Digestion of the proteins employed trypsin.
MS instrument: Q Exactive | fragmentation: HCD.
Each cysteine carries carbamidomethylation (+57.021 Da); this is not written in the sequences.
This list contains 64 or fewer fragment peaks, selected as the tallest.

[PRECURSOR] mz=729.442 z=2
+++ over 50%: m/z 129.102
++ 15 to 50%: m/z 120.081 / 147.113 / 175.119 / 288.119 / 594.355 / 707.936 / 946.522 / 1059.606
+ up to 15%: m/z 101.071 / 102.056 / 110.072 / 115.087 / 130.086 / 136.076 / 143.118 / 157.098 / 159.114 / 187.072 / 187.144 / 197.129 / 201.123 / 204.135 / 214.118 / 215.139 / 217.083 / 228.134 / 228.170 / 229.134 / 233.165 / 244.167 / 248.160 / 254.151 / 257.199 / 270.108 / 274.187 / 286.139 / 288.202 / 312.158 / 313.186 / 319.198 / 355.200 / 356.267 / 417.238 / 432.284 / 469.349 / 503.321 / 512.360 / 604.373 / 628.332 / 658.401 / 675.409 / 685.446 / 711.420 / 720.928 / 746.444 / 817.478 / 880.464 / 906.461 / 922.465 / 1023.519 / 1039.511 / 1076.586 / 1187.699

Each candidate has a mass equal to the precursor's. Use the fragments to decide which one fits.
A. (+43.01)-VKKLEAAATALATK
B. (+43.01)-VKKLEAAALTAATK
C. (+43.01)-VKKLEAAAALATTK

A.

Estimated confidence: high
Peak labels: 147.113 is y1, 248.160 is y2, 319.198 is y3, 432.284 is y4, 503.321 is y5, 604.373 is y6, 675.409 is y7, 746.444 is y8, 817.478 is y9, 946.522 is y10, 1059.606 is y11, 1187.699 is y12, 594.355 is y12++, 658.401 is y13++, 512.360 is b4, 129.102 is y1-H2O, 130.086 is y1-NH3, 254.151 is b2-NH3, 115.087 is a1, 720.928 is precursor-NH3++, 214.118 is internal AAA, 102.056 is E immonium